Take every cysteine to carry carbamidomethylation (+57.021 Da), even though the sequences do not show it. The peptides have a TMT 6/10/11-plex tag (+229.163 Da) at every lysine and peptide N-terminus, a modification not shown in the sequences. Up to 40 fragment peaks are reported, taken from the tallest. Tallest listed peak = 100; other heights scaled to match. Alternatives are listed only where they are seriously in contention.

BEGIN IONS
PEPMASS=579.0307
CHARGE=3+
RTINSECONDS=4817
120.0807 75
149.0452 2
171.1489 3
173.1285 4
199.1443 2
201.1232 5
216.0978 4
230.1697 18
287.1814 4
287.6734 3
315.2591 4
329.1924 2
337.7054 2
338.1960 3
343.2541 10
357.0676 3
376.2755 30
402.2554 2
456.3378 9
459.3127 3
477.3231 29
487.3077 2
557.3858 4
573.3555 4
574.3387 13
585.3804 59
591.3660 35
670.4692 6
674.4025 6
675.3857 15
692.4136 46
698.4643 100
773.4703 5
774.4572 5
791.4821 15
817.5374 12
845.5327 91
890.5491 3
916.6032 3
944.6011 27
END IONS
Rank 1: ILELFVVTNTK - 99%
Modifications: only the fixed ones | Elemental formula: C76[13C]8H141N15[15N]2O21 | Precursor mass error: +0.3 ppm | Matched intensity: 98% | Cleavages seen: 10 of 10 | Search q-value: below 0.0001 | Protein match: Aldehyde oxidase 3 (Aox3, G3X982) | Protein positions: 291-301 | Organism: Mus musculus | Neutral mass: 1734.070 Da | Order taken from the database: none
Labelled peaks:
120.08 → immonium F
171.15 → VV-CO internal
173.13 → VT-CO internal
199.14 → VV internal
201.12 → VT internal
216.10 → TN internal
230.17 → tag ion
287.18 → y(3)-H2O++
287.67 → y(3)-NH3++
315.26 → a(1)+
337.71 → y(4)-H2O++
338.20 → y(4)-NH3++
343.25 → b(1)+
376.28 → y(1)+
456.34 → b(2)+
459.31 → y(2)-H2O+
477.32 → y(2)+
557.39 → a(3)+
573.36 → precursor-NH3+++
574.34 → y(3)-NH3+
585.38 → b(3)+
591.37 → y(3)+
670.47 → a(4)+
674.40 → y(4)-H2O+
675.39 → y(4)-NH3+
692.41 → y(4)+
698.46 → b(4)+
773.47 → y(5)-H2O+
774.46 → y(5)-NH3+
791.48 → y(5)+
817.54 → a(5)+
845.53 → b(5)+
890.55 → y(6)+
916.60 → a(6)+
944.60 → b(6)+

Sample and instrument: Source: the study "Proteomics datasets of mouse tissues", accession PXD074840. The sample was sourced from Mus musculus. Proteins were cut into peptides with trypsin. Acquisition: HCD on Orbitrap Exploris 240.